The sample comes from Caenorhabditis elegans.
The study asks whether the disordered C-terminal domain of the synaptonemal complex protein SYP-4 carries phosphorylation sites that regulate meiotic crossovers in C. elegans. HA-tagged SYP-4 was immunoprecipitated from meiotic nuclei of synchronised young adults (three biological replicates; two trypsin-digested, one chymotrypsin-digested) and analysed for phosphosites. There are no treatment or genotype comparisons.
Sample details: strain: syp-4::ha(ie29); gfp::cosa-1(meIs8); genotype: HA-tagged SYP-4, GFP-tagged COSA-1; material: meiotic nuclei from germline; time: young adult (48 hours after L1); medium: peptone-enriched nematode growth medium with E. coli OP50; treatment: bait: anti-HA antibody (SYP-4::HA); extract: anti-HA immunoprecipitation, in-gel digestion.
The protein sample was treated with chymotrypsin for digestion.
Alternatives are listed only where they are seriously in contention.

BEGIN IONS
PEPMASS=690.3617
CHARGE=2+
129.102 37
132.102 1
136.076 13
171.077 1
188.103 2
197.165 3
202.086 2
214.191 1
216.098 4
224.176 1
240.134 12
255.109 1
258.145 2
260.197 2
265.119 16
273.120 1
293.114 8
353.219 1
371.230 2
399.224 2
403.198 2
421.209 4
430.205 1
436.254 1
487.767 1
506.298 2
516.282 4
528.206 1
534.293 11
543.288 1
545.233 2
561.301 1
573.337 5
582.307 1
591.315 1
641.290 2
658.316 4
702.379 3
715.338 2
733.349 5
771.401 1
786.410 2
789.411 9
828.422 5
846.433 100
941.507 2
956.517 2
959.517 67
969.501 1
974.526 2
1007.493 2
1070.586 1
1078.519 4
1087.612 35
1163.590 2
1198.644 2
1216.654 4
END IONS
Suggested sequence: YEKIGSERDLGL (confidence 0.99)
Mods: none
Precursor mass error: -0.3 ppm
Explained intensity: 79%
Protein: Small ribosomal subunit protein uS15m (mrps-15, Q9NAP9)
Species: Caenorhabditis elegans
Observed mass: 1378.709 Da
Assignments: 846.433 [y(8)]; 959.517 [y(9)]; 1087.612 [y(10)]; 265.119 [a(2)]; 136.076 [Y immonium]; 240.134 [internal EK-H2O]; 534.293 [b(4)]; 789.411 [y(7)]; 293.114 [b(2)]; 828.422 [y(8)-H2O]; 573.337 [y(5)]; 1216.654 [y(11)]; 1078.519 [b(9)]; 516.282 [b(4)-H2O]; 421.209 [b(3)]; 702.379 [y(6)]; 258.145 [internal EK]; 399.224 [y(4)-H2O]; 403.198 [b(3)-H2O]; 941.507 [y(9)-H2O]; 371.230 [internal EKI]; 1198.644 [y(11)-H2O]; 506.298 [a(4)]; 771.401 [y(7)-H2O]; 591.315 [b(5)]; 430.205 [internal GSER]; 1070.586 [y(10)-NH3]; 132.102 [y(1)]; 353.219 [internal EKI-H2O]